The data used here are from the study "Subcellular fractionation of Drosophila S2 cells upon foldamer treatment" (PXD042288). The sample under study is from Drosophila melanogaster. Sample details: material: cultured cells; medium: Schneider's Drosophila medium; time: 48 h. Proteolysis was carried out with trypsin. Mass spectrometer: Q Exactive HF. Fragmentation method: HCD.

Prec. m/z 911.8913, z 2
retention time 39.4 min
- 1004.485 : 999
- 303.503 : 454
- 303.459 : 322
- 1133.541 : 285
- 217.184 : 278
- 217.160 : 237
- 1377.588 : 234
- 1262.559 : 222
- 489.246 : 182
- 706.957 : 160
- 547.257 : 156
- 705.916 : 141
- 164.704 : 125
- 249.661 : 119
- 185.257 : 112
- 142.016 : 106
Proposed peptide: STGAEDEEPEW[Trp->Kynurenin]VANER (0.35)
Precursor neutral mass: 1821.768 Da
Labelled peaks:
y4	489.246
y8	1004.485
y9	1133.541
y10	1262.559
y11	1377.588